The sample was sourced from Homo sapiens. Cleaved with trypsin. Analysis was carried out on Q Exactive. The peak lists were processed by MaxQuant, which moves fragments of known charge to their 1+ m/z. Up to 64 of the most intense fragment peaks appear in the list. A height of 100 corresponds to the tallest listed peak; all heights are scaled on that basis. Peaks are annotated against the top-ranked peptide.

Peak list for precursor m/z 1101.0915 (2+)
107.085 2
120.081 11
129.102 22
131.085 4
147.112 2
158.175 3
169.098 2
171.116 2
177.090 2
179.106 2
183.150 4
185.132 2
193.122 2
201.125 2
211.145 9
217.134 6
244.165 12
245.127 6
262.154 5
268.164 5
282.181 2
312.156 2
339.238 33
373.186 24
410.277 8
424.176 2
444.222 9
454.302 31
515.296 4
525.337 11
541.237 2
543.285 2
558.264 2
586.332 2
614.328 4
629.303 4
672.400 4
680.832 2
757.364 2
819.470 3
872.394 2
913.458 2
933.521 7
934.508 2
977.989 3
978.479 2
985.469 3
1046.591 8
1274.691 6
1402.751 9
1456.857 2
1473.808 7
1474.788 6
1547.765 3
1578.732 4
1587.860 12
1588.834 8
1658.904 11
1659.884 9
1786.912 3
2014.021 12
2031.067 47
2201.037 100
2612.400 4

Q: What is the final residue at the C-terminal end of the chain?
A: Proline, i.e. P.

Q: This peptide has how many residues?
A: The peptide is 20 residues long.

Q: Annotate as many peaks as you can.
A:
- immonium F, 120.081
- b2, 171.116
- y2, 244.165
- b3, 268.164
- int APL, 282.181
- y3-18, 339.238
- int PFQ, 373.186
- int APLK, 410.277
- int PFQA, 444.222
- y4, 454.302
- a5, 515.296
- y5, 525.337
- b5, 543.285
- int PFQAN, 558.264
- a6, 586.332
- b6, 614.328
- int PFQANA, 629.303
- y6, 672.400
- y7, 819.470
- y8, 933.521
- y9, 1046.591
- y11, 1274.691
- y12, 1402.751
- y13, 1473.808
- y14, 1587.860
- y15, 1658.904
- y18-17, 2014.021
- y18, 2031.067

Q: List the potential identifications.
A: GLPFQANAQDIINFFAPLKP
Estimated confidence: firm

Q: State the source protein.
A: G-rich sequence factor 1 (GRSF1, Q12849), residues 407 to 426.

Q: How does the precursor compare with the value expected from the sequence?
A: Error in ppm: +0.2 (calculated m/z 1101.0913).

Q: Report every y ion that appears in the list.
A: y2, y4, y5, y6, y7, y8, y9, y11, y12, y13, y14, y15 and y18.

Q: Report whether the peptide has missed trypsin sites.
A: No, none.